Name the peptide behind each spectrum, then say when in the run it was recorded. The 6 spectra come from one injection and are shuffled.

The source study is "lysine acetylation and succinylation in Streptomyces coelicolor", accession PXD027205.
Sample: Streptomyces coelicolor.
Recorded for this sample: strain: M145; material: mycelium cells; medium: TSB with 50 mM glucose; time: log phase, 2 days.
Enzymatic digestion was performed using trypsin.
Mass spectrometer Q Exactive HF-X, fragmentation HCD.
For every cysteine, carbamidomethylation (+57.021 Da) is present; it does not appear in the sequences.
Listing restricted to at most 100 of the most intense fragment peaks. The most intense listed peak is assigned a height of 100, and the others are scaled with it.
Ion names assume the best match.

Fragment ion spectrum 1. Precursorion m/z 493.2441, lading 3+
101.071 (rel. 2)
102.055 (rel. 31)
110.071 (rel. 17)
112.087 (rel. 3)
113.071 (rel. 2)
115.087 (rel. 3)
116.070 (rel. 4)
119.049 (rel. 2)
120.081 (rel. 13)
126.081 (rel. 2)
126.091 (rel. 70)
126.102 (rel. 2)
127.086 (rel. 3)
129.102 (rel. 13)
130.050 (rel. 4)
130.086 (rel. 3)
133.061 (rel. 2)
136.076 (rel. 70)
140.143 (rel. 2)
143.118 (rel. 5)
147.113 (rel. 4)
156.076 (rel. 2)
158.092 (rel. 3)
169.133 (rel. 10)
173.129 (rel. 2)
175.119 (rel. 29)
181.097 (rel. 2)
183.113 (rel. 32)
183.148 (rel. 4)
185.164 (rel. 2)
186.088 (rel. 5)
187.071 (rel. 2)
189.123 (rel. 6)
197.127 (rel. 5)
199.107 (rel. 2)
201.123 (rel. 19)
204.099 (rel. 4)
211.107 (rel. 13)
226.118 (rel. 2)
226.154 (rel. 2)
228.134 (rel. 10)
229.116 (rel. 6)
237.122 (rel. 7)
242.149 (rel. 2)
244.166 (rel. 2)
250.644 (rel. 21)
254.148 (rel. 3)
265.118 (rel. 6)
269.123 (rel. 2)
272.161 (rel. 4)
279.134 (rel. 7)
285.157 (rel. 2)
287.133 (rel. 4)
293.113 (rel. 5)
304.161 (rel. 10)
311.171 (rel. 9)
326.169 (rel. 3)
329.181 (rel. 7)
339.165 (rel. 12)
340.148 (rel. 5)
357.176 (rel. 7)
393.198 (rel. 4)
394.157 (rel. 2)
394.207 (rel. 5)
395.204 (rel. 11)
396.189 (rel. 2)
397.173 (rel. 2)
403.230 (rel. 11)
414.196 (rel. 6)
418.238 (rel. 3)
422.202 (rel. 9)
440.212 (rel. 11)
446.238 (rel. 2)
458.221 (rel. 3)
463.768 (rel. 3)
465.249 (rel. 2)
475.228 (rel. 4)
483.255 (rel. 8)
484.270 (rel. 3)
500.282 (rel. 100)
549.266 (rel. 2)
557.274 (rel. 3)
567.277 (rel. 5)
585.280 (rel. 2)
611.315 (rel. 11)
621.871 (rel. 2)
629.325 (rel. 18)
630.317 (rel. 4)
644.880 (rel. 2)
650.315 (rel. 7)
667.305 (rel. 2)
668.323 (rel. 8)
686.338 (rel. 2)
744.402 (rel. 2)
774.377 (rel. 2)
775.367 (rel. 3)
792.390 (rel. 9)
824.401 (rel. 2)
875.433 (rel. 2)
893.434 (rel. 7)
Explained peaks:
  175.119 y1
  304.161 y2
  403.230 y3
  500.282 y4
  250.644 y4(2+)
  629.325 y5
  792.390 y6
  893.434 y7
  229.116 b2
  686.338 b6
  158.092 y1-NH3
  287.133 y2-NH3
  483.255 y4-NH3
  611.315 y5-H2O
  774.377 y6-H2O
  775.367 y6-NH3
  875.433 y7-H2O
  211.107 b2-H2O
  340.148 b3-H2O
  397.173 b4-H2O
  567.277 b5-H2O
  668.323 b6-H2O
  102.055 a1
  201.123 a2
  169.133 int PV-CO
  187.071 int EG
  197.127 int PV
  228.134 int GK[Acetyl]
  237.122 int TY-CO
  244.166 int K[Acetyl]T-CO
  254.148 int K[Acetyl]T-H2O
  265.118 int TY
  272.161 int K[Acetyl]T
  293.113 int YE
  311.171 int GK[Acetyl]T-H2O
  326.169 int EPV
  329.181 int GK[Acetyl]T
  339.165 int EGK[Acetyl]-H2O
  357.176 int EGK[Acetyl]
  394.157 int TYE
  458.221 int EGK[Acetyl]T
  112.087 imm(R-NH3)
  126.091 imm(K(ac)-NH3)
  136.076 imm(Y)
  143.118 imm(K(ac))
Peptide candidates:
* EVEGK[Acetyl]TYEPVER | 99%
Retention time: 9.4 min

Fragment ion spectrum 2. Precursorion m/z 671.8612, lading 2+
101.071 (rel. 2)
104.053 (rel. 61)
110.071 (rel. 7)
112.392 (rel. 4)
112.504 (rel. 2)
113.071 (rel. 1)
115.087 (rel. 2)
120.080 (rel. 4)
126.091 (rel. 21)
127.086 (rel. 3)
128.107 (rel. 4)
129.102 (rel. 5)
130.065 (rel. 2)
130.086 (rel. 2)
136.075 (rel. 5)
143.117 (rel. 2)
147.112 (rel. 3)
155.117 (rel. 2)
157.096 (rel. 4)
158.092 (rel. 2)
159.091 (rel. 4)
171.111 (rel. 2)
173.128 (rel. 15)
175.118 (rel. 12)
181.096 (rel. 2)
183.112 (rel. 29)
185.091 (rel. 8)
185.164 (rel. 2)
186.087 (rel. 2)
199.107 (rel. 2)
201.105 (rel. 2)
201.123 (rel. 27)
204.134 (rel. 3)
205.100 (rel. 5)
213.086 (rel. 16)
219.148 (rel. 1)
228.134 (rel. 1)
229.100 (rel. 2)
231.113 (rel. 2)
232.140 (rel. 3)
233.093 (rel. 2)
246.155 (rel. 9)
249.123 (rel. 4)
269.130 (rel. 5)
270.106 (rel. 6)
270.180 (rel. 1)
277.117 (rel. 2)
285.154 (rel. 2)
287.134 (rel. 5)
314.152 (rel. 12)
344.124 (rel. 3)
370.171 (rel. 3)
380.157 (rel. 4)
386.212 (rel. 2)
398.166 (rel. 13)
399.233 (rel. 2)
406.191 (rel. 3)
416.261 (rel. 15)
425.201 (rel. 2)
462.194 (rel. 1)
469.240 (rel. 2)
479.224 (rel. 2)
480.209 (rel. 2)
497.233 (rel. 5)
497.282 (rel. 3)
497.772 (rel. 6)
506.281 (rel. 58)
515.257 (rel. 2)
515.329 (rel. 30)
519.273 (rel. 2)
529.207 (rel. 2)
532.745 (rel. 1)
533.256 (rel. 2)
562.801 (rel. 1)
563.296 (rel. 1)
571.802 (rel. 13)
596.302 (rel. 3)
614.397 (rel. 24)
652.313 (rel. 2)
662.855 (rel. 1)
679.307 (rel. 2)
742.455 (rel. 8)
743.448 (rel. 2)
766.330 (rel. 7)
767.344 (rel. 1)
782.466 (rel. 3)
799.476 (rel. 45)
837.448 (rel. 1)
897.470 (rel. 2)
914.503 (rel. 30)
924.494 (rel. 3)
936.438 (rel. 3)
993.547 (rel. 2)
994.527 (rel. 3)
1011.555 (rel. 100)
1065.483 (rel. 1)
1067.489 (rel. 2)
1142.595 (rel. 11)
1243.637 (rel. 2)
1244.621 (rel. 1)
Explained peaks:
  175.118 y1
  246.155 y2
  416.261 y3
  515.329 y4
  614.397 y5
  742.455 y6
  799.476 y7
  914.503 y8
  1011.555 y9
  506.281 y9(2+)
  1142.595 y10
  571.802 y10(2+)
  1243.637 y11
  201.123 b2
  158.092 y1-NH3
  399.233 y3-NH3
  897.470 y8-NH3
  993.547 y9-H2O
  994.527 y9-NH3
  497.772 y9-NH3(2+)
  562.801 y10-H2O(2+)
  183.112 b2-H2O
  314.152 b3-H2O
  173.128 a2
  662.855 parent-H2O(2+)
  185.091 int PD-CO
  186.087 int GQ
  201.105 int MP-CO
  205.100 int TM-CO
  213.086 int PD
  228.134 int QV
  229.100 int MP
  233.093 int TM
  270.106 int PDG
  270.180 int VK[Acetyl]
  285.154 int GQV
  344.124 int MPD
  398.166 int PDGQ
  497.233 int PDGQV
  596.302 int PDGQVV
  101.071 imm(Q)
  104.053 imm(M)
  126.091 imm(K(ac)-NH3)
  143.117 imm(K(ac))
Peptide candidates:
* VTMPDGQVVK[Acetyl]AR | 99%
Retention time: 14.9 min

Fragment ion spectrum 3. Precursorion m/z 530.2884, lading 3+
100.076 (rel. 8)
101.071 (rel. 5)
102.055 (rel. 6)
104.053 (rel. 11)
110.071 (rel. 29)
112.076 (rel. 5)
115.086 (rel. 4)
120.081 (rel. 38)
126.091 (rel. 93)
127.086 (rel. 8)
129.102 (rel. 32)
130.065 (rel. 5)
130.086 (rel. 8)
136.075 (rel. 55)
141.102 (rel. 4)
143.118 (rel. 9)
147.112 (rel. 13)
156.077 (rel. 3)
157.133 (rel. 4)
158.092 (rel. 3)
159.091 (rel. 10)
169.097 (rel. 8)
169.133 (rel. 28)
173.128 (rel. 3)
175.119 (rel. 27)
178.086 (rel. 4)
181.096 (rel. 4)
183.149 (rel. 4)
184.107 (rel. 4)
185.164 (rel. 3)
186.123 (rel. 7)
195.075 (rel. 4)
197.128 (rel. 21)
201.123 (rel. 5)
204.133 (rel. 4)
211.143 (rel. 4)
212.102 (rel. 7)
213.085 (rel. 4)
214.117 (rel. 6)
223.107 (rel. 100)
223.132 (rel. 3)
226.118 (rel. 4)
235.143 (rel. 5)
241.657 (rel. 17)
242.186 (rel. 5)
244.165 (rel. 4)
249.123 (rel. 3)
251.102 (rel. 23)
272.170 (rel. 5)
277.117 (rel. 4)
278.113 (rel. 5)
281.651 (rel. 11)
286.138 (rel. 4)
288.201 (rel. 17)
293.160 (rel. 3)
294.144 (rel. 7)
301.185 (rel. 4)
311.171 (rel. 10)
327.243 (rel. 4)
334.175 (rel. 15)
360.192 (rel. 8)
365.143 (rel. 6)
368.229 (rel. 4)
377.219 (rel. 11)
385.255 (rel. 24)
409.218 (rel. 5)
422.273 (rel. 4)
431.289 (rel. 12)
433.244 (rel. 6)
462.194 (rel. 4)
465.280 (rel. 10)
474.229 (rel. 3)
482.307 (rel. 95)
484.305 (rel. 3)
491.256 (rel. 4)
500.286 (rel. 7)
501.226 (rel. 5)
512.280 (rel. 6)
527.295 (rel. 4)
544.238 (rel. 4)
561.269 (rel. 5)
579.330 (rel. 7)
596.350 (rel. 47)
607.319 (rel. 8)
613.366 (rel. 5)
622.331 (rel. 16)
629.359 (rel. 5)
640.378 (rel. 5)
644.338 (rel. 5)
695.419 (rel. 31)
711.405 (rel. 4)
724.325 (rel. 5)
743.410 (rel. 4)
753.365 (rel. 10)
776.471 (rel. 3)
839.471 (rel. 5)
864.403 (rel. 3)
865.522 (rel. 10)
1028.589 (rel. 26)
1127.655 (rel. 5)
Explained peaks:
  175.119 y1
  288.201 y2
  385.255 y3
  482.307 y4
  241.657 y4(2+)
  596.350 y5
  695.419 y6
  865.522 y7
  1028.589 y8
  1127.655 y9
  251.102 b2
  365.143 b3
  462.194 b4
  561.269 b5
  724.325 b6
  158.092 y1-NH3
  368.229 y3-NH3
  465.280 y4-NH3
  544.238 b5-NH3
  223.107 a2
  169.133 int PV-CO
  183.149 int PL-CO
  184.107 int NP-CO
  186.123 int VN-CO
  197.128 int PV
  211.143 int PL
  212.102 int NP
  214.117 int VN
  278.113 int YN
  311.171 int NPV
  334.175 int YK[Acetyl]
  360.192 int PVY
  433.244 int VYK[Acetyl]
  629.359 int PVYK[Acetyl]V
  743.410 int PVYK[Acetyl]VN
  126.091 imm(K(ac)-NH3)
  136.075 imm(Y)
  143.118 imm(K(ac))
Peptide candidates:
* SYNPVYK[Acetyl]VNPPLR | 99%
Retention time: 26.1 min

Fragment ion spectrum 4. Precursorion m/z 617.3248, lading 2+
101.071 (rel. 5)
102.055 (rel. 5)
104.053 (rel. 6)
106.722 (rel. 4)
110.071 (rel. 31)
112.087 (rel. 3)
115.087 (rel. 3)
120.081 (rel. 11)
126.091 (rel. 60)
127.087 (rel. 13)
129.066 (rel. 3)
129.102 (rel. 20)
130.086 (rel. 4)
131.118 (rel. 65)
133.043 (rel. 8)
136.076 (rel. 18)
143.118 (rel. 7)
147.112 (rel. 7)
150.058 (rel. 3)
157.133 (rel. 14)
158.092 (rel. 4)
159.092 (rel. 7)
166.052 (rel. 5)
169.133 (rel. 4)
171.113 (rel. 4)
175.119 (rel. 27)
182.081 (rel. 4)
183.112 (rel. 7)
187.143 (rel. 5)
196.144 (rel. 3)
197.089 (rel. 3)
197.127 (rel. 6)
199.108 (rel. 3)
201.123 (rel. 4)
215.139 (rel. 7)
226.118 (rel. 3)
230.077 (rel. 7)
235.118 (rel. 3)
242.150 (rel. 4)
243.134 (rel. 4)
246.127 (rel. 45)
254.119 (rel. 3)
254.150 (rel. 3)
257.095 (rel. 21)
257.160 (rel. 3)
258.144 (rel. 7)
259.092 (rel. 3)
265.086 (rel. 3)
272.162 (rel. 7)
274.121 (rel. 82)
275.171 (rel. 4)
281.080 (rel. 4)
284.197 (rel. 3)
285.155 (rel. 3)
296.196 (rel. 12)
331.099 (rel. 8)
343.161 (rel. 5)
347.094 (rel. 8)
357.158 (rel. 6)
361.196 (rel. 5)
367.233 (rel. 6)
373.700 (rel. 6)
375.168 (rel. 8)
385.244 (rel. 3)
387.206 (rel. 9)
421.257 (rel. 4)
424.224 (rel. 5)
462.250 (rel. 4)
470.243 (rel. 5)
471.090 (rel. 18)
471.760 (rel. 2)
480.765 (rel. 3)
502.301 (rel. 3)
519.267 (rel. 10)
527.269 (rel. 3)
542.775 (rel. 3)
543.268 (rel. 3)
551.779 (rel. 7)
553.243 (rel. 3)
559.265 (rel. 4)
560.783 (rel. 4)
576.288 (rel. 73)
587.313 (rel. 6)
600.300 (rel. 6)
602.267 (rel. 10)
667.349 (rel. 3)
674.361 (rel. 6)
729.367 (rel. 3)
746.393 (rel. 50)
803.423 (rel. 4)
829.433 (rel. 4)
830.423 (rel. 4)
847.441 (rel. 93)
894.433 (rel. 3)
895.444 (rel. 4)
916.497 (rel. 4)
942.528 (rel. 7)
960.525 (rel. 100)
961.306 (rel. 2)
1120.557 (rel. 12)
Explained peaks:
  175.119 y1
  361.196 y2
  462.250 y3
  519.267 y4
  576.288 y5
  746.393 y6
  373.700 y6(2+)
  847.441 y7
  424.224 y7(2+)
  960.525 y8
  480.765 y8(2+)
  1120.557 y9
  560.783 y9(2+)
  274.121 b2
  387.206 b3
  158.092 y1-NH3
  559.265 y5-NH3
  729.367 y6-NH3
  829.433 y7-H2O
  471.760 y8-H2O(2+)
  551.779 y9-H2O(2+)
  470.243 b4-H2O
  246.127 a2
  187.143 int LT-CO
  197.127 int LT-H2O
  215.139 int LT
  254.150 int TK[Acetyl]-H2O
  272.162 int TK[Acetyl]
  285.155 int K[Acetyl]GG
  357.158 int CLT-H2O
  367.233 int LTK[Acetyl]-H2O
  375.168 int CLT
  385.244 int LTK[Acetyl]
  112.087 imm(R-NH3)
  126.091 imm(K(ac)-NH3)
  133.043 imm(C(cam))
  143.118 imm(K(ac))
  159.092 imm(W)
Peptide candidates:
* LCLTK[Acetyl]GGTWR | 99%
Retention time: 21.4 min

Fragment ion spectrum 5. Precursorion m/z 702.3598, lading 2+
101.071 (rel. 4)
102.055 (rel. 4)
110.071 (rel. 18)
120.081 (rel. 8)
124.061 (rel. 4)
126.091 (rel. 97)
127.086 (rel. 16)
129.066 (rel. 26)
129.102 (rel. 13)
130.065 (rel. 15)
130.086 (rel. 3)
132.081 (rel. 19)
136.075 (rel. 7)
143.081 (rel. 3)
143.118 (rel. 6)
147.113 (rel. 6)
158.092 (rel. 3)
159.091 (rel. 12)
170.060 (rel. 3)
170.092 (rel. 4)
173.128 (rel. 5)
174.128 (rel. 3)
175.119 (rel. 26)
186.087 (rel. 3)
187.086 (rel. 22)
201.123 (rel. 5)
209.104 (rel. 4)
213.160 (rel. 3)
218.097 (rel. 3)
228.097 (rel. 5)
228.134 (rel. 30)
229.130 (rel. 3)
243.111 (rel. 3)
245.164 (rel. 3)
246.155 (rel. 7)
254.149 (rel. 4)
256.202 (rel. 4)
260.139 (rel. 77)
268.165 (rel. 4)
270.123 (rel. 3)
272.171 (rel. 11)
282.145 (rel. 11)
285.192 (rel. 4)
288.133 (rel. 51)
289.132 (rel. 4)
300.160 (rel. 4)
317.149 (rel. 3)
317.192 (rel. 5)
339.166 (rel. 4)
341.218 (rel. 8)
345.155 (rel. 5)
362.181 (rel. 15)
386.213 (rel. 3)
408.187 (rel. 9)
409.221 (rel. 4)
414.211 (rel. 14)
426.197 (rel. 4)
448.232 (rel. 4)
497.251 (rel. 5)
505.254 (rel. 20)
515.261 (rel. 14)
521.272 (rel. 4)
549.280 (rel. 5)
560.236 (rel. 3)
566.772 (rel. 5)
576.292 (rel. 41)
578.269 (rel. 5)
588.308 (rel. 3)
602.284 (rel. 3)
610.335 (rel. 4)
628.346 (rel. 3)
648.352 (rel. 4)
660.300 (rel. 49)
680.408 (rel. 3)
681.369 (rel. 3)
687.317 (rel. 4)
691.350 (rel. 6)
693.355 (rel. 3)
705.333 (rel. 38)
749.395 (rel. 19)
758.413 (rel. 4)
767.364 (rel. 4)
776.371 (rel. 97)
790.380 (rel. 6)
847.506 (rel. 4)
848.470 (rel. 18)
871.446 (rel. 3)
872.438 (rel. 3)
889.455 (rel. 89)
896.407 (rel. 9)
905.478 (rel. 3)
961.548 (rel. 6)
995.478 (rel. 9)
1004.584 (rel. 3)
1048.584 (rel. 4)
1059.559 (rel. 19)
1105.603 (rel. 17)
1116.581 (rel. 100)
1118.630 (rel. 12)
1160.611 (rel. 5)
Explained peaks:
  175.119 y1
  246.155 y2
  317.192 y3
  448.232 y4
  505.254 y5
  576.292 y6
  705.333 y7
  776.371 y8
  889.455 y9
  1059.559 y10
  1116.581 y11
  288.133 b2
  345.155 b3
  515.261 b4
  628.346 b5
  158.092 y1-NH3
  229.130 y2-NH3
  687.317 y7-H2O
  871.446 y9-H2O
  270.123 b2-H2O
  497.251 b4-H2O
  610.335 b5-H2O
  681.369 b6-H2O
  260.139 a2
  693.355 parent-H2O(2+)
  101.071 int AG-CO
  129.066 int AG
  143.081 int AA
  228.134 int GK[Acetyl]
  341.218 int GK[Acetyl]L
  414.211 int WGK[Acetyl]
  102.055 imm(E)
  126.091 imm(K(ac)-NH3)
  143.118 imm(K(ac))
  159.091 imm(W)
Peptide candidates:
* TWGK[Acetyl]LAEAGMAAR | 99%
Retention time: 24.6 min

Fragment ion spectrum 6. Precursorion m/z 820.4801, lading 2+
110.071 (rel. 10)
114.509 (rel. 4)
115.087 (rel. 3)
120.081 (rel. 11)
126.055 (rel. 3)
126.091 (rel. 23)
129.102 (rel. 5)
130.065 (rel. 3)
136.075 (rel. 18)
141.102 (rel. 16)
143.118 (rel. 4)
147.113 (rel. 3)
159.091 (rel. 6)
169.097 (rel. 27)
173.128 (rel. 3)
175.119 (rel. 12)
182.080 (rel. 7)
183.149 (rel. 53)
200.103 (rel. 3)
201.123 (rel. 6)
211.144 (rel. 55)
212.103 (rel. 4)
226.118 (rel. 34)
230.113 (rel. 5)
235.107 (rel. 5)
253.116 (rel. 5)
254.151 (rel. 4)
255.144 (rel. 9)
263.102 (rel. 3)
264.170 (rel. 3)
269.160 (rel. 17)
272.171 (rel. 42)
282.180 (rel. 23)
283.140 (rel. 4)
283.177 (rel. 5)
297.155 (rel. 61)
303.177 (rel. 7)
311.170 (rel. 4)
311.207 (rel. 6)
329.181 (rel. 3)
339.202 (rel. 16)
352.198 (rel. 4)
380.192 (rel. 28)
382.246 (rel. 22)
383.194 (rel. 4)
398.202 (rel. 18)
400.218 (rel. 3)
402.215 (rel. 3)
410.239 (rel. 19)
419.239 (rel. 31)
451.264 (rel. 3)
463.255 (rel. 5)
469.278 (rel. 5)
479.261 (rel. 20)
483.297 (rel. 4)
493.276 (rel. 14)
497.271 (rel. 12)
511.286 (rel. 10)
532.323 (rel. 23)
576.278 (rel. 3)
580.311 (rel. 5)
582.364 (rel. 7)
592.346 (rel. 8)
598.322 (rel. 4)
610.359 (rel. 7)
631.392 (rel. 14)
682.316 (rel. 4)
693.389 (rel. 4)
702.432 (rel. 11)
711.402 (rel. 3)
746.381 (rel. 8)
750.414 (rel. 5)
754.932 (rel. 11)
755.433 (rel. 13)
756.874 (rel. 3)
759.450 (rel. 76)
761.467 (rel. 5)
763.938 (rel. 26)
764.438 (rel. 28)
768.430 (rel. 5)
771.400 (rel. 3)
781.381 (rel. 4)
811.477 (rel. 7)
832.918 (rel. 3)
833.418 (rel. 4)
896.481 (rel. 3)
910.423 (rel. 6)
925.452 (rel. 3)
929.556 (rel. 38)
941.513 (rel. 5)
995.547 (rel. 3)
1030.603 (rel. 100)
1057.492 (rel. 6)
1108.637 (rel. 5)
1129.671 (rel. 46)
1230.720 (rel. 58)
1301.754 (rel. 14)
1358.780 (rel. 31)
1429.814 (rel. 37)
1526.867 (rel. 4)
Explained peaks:
  175.119 y1
  272.171 y2
  419.239 y3
  532.323 y4
  631.392 y5
  702.432 y6
  759.450 y7
  929.556 y8
  1030.603 y9
  1129.671 y10
  1230.720 y11
  1301.754 y12
  1358.780 y13
  1429.814 y14
  1526.867 y15
  763.938 y15(2+)
  211.144 b2
  282.180 b3
  339.202 b4
  410.239 b5
  511.286 b6
  610.359 b7
  711.402 b8
  1108.637 b12
  255.144 y2-NH3
  402.215 y3-NH3
  754.932 y15-H2O(2+)
  264.170 b3-H2O
  493.276 b6-H2O
  592.346 b7-H2O
  693.389 b8-H2O
  183.149 a2
  311.207 a4
  382.246 a5
  582.364 a7
  811.477 parent-H2O(2+)
  141.102 int PA-CO
  169.097 int PA
  173.128 int TV-CO
  200.103 int AGA
  201.123 int TV
  212.103 int GAT-H2O
  226.118 int PAG
  230.113 int GAT
  297.155 int PAGA
  311.170 int TK[Acetyl]G-H2O
  329.181 int TK[Acetyl]G
  398.202 int PAGAT
  400.218 int TK[Acetyl]GA
  497.271 int PAGATV
  120.081 imm(F)
  126.091 imm(K(ac)-NH3)
  143.118 imm(K(ac))
  755.433 y15-H2O(2+) iso1
  764.438 y15(2+) iso1
Peptide candidates:
* LPAGATVTK[Acetyl]GAVLFPR | 99%
Retention time: 34.6 min